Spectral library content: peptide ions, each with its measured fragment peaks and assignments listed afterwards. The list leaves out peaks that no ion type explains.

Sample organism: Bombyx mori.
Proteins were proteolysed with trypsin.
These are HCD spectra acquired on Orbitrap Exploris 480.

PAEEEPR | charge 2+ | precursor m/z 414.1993
102.055	247	imm E
141.103	521	a(2)
158.093	60	y(1)-NH3
169.098	316	b(2)
175.120	197	y(1)
255.146	198	y(2)-NH3
272.173	649	y(2)
298.142	71	b(3)
401.217	94	y(3)
427.182	45	b(4)
530.260	190	y(4)
641.288	59	y(5)-H2O
659.302	564	y(5)
730.339	999	y(6)
Conf.: 99%

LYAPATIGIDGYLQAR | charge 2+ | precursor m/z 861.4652
169.098	286	AP internal
171.113	45	IG internal
173.093	25	AT internal
175.119	152	y(1)
187.144	68	TI-CO internal
197.129	25	TI-H2O internal
215.140	42	TI internal
240.134	61	APA internal
242.151	31	LQ internal
246.159	36	y(2)
249.160	372	a(2)
252.135	225	PAT-H2O internal
270.146	299	PAT internal
277.155	368	b(2)
286.141	57	GID internal
341.183	56	APAT internal
348.193	65	b(3)
357.186	22	y(3)-NH3
374.216	51	y(3)
383.230	52	PATI internal
405.213	66	YLQ internal
440.254	44	PATIG internal
599.316	27	b(6)-H2O
678.870	65	y(13)-H2O²⁺
687.876	107	y(13)²⁺
707.386	455	y(6)
822.412	296	y(7)
935.497	150	y(8)
992.519	999	y(9)
1105.604	315	y(10)
1206.651	293	y(11)
1277.687	161	y(12)
1374.744	369	y(13)
1445.780	85	y(14)
Conf.: 99%

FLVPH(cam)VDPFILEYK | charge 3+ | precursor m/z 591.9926
169.134	41	VP-CO internal
185.093	53	DP-CO internal
185.166	51	LV-CO internal
197.128	31	VP internal
199.181	24	IL-CO internal
213.087	51	DP internal
213.161	24	LV internal
215.141	30	LE-CO internal
217.135	38	PF-CO internal
227.176	29	IL internal
233.165	999	a(2)
243.134	56	LE internal
245.129	39	PF internal
261.160	402	b(2)
310.177	505	y(2)
312.156	30	VDP internal
356.220	24	ILE internal
358.215	53	PFI internal
360.158	19	DPF internal
391.212	100	VPH(cam) internal
409.184	86	H(cam)VD internal
421.209	125	y(3)-H2O
439.222	116	y(3)
471.295	27	PFIL internal
473.240	28	DPFI internal
481.762	29	b(8)²⁺
490.280	54	VPH(cam)V internal
506.237	350	PH(cam)VD internal
552.304	169	y(4)
553.300	55	y(9)-H2O²⁺
600.342	46	PFILE internal
659.348	247	y(10)²⁺
665.388	92	y(5)
699.368	19	y(11)-NH3²⁺
707.874	589	y(11)²⁺
757.410	175	y(12)²⁺
763.408	22	PFILEY internal
812.458	25	y(6)
909.511	282	y(7)
934.516	34	a(8)
962.511	134	b(8)
1024.540	100	y(8)
1109.588	48	b(9)
1123.601	109	y(9)
1317.686	65	y(10)
1414.738	34	y(11)
Conf.: 90%